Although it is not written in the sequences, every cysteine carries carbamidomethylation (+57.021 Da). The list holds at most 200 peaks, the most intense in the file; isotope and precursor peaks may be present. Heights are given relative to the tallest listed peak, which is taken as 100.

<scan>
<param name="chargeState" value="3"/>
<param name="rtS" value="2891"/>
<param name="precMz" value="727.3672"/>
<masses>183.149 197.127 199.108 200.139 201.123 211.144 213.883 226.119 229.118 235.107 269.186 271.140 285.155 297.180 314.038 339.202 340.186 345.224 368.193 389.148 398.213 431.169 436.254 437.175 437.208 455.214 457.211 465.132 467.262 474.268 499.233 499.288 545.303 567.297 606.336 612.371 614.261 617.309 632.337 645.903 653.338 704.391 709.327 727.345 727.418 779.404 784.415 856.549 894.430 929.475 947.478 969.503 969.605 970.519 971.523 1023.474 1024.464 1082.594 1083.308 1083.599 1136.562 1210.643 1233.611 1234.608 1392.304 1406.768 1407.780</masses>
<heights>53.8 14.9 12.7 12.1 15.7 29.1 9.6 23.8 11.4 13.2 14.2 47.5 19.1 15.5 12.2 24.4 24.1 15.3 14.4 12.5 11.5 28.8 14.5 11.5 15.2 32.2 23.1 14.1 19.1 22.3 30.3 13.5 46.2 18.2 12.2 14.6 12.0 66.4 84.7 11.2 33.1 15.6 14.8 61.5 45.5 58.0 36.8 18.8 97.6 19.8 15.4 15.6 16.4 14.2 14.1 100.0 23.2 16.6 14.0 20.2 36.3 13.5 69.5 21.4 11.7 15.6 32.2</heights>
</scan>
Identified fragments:
y3 345.22
y4 474.27
y5 545.30
y6 632.34
y7 779.40
y8 894.43
y9 1023.47
y10 1136.56
y11 1233.61
y11^2+ 617.31
b2 201.12
b5 499.29
b8 784.42
b9 947.48
b9-H2O 929.48
internal PL-CO 183.15
internal PL 211.14
internal VE 229.12
internal FS 235.11
internal NAV 285.16
internal PLE 340.19
internal PLED 455.21
y11 iso1 1234.61
Putative peptide: LSINAVEGYPLEDFSAEAVR - 99%
Modifications: none
Molecular formula: C97H150N24O33
Calculated monoisotopic mass: 2179.0797 Da
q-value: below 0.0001
Species: Chaetomium thermophilum
Precursor neutral mass: 2179.080 Da
Residues whose order the peaks leave open: L1-S2, I3-A5, V6-G8, A18-R20

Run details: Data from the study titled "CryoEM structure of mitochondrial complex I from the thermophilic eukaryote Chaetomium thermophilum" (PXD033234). Organism(s): Thermochaetoides thermophila. Digestion enzyme: trypsin. Spectra were recorded on Orbitrap Fusion Lumos using HCD fragmentation.